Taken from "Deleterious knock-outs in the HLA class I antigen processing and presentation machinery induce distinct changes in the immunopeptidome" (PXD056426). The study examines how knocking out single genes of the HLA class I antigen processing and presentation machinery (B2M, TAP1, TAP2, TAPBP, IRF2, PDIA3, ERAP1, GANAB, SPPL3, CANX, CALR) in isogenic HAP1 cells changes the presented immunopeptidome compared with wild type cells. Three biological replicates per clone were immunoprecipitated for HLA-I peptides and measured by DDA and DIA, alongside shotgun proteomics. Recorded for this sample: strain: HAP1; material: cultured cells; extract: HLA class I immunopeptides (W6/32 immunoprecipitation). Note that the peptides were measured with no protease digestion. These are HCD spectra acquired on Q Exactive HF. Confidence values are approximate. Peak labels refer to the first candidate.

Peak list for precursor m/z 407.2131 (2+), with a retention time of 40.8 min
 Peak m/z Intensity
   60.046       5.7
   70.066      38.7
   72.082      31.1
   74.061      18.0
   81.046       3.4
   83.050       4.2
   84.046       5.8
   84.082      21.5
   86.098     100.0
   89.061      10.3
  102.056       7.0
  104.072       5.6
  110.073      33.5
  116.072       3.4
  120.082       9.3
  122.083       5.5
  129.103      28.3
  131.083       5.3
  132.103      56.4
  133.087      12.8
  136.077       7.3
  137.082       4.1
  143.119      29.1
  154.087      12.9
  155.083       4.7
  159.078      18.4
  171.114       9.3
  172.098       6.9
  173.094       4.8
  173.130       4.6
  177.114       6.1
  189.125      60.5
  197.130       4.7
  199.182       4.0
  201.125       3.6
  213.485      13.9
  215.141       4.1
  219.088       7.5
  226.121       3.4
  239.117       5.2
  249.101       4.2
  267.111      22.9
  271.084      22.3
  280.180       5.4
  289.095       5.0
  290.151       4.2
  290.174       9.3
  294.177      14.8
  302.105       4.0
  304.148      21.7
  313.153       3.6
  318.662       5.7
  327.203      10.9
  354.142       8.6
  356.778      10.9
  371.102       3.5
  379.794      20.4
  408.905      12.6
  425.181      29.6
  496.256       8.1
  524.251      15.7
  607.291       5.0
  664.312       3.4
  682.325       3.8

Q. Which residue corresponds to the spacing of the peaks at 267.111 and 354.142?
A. The step is 87.031; serine (S) has residue mass 87.032 and matches it.

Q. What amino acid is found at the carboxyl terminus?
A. Leucine or isoleucine (L/I).

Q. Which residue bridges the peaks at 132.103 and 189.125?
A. Taking the difference yields 57.022, in agreement with glycine (G), residue mass 57.021.

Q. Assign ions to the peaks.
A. 132.10 -> y1+ | 189.13 -> y2+ | 290.17 -> y3+ | 267.11 -> b2+ | 354.14 -> b3+ | 425.18 -> b4+ | 524.25 -> b5+ | 313.15 -> b6++ | 682.33 -> b7+ | 171.11 -> y2-H2O+ | 249.10 -> b2-H2O+ | 607.29 -> b6-H2O+ | 304.15 -> b6-H2O++ | 664.31 -> b7-H2O+ | 239.12 -> a2+ | 496.26 -> a5+ | 131.08 -> internal SA-CO | 159.08 -> internal SA | 173.13 -> internal VT-CO | 201.13 -> internal VT | 60.05 -> Imm-S | 72.08 -> Imm-V | 74.06 -> Imm-T | 84.05 -> Imm-E-H2O | 86.10 -> Imm-L/I | 102.06 -> Imm-E | 110.07 -> Imm-H

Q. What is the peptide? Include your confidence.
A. HESAVTGL
Conf.: 99%
Lower-ranked matches: none

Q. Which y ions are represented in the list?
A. y1, y2 and y3.

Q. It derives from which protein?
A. Pre-mRNA-processing factor 19 (PRPF19, Q9UMS4), residues 305 to 312.